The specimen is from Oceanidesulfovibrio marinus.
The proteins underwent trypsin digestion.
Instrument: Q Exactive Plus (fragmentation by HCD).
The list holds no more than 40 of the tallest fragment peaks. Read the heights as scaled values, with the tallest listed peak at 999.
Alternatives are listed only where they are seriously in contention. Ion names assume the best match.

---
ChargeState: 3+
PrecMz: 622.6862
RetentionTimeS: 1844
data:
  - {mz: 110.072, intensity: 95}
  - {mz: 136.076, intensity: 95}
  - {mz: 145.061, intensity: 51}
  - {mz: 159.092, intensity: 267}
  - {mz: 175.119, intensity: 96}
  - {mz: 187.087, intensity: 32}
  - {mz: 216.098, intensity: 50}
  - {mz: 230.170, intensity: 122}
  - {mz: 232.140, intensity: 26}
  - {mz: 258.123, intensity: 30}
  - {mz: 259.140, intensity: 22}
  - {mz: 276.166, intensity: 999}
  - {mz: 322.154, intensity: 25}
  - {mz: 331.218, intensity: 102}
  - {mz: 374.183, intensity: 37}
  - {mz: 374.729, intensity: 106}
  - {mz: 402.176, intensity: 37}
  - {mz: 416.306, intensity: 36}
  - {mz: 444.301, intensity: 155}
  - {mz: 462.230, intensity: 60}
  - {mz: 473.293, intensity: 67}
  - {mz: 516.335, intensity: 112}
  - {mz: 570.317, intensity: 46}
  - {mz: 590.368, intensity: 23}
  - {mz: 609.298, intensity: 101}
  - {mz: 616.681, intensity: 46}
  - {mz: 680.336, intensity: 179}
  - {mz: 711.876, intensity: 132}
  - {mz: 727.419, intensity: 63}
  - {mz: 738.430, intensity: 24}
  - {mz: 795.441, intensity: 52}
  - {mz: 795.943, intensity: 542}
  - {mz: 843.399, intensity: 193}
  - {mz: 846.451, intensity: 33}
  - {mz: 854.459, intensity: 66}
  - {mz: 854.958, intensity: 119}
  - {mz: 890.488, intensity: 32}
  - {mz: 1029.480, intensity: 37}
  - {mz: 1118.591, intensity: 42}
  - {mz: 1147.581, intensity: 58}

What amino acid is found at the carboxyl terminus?
R = arginine.

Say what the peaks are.
y2	276.166
b10(2+)	795.943
b2	444.301
y10(2+)	711.876
whole tag	230.170
y4(2+)	374.729
b1	331.218
y1	175.119
imm(Y)	136.076
int(DK(tmt))	473.293
b5	727.419
y7(2+)	570.317
p-H2O(3+)	616.681
b8	1118.591
a2	416.306
b6	890.488
b9(2+)	738.430
y2-NH3	259.140

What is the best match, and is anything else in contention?
(tmt)-TIPGEYLDK(tmt)DTR
Reliability: firm, 99%
Close rivals: none close

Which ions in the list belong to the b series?
b1, b2, b5, b6, b8, b9 and b10.